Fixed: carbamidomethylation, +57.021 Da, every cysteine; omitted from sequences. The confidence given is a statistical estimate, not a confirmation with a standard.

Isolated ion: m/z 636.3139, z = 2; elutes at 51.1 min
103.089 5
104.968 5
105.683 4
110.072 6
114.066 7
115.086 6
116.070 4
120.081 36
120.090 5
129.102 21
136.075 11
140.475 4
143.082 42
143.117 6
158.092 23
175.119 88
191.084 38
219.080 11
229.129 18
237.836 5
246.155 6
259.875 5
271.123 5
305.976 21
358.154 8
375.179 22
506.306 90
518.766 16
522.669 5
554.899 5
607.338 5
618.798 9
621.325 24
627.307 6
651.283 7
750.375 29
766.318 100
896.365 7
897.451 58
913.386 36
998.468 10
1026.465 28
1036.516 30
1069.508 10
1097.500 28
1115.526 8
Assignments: y_1 +R 175.119, y_2 +A 246.155, y_4 +FL 506.306, y_5 +D 621.325, y_6 +E 750.375, y_7 +F 897.451, b_2 +SM 219.080, b_3 +R 375.179, b_5 +FE 651.283, b_6 +D 766.318, b_7 +F 913.386, b_8 +L 1026.465, b_9 +A 1097.500, y_1-NH3 158.092, y_2-NH3 229.129, y_8-NH3 1036.516, y_8-NH3++ 518.766, b_3-NH3 358.154, b_7-NH3 896.365, a_2 191.084, a_8 998.468, a_9 1069.508, parent-H2O++ 627.307, immonium F 120.081
Rank 1: SMRFEDFLAR
Confidence: 99%
PTMs: none
Calculated mass: 1270.6128 Da
Precursor mass error: +0.3 ppm
Matched intensity: 79%
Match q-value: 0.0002
Taxon: Homo sapiens
Precursor neutral mass: 1270.613 Da
Order not fixed by the main ion series: S1-M2

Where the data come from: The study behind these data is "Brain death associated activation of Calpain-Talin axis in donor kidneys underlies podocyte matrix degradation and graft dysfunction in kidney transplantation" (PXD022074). Sampled organism(s): Homo sapiens. Sample conditions: run type: fraction series; material: kidney cortex biopsy, pooled; fraction: gel slice 07. The proteins underwent trypsin digestion. The mass spectrometer used for acquisition was Q Exactive HF.